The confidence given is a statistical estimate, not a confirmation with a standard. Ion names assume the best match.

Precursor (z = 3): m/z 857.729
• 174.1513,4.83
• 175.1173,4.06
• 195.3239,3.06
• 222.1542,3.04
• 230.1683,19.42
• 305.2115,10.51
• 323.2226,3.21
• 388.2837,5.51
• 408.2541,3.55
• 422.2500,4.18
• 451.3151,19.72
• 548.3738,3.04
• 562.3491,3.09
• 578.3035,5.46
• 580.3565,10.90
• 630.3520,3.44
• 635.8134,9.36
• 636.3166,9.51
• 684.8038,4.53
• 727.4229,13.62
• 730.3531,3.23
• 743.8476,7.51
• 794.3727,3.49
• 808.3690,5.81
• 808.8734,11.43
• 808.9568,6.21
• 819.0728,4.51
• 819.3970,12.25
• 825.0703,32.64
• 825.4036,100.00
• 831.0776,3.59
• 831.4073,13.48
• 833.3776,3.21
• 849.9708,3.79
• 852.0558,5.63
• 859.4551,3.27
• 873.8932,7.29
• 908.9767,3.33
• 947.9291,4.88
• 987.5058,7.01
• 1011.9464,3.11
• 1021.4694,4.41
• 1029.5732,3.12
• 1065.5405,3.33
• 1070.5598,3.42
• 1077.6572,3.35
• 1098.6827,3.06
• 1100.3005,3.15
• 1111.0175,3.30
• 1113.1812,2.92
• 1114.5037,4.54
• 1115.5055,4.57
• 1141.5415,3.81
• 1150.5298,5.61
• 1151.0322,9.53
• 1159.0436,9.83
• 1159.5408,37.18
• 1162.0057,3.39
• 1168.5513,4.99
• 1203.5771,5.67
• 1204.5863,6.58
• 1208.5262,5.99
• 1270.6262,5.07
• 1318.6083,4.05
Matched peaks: 305.2115 [cleaved tag], 422.2500 [b(5)^2+], 451.3151 [y(1)], 562.3491 [y(2)-H2O], 578.3035 [b(9)-H3PO4^2+], 580.3565 [y(2)], 630.3520 [b(3)-NH3], 635.8134 [b(10)-H3PO4^2+], 636.3166 [b(10)-H3PO4^2+ isotope], 684.8038 [b(10)^2+], 727.4229 [y(3)], 743.8476 [b(12)-H3PO4^2+], 808.3690 [b(13)-H3PO4^2+], 825.0703 [precursor-H3PO4^3+], 852.0558 [precursor-NH3^3+], 873.8932 [b(14)-H3PO4^2+], 987.5058 [y(5)], 1011.9464 [b(16)-H3PO4^2+], 1203.5771 [y(7)], 1204.5863 [y(7) isotope], 1270.6262 [b(10)-H3PO4], 1318.6083 [y(8)]
Interpretation: [TMTpro]-REGPVGGES[Phospho]DSEEMFEK[TMTpro], secure
Modified residues: a TMTpro tag on the N-terminus, phosphorylation on S9 and a TMTpro tag on K17; Cleavages seen: 7 of 16; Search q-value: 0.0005; Species: Homo sapiens

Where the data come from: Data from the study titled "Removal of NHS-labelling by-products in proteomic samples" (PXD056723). Species listed for the study: Homo sapiens and Bos taurus. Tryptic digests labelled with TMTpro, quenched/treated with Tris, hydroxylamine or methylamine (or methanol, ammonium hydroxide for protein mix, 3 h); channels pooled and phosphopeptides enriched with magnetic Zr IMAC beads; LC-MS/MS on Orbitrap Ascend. Recorded for this sample: strain: Expi293; material: cell line tryptic peptides; treatment: pooled quench conditions; extract: phosphopeptide enriched (Zr IMAC); pooled channels: Tris, hydroxylamine, methylamine quench. The peptides result from digestion with trypsin. These are HCD spectra acquired on Orbitrap Ascend.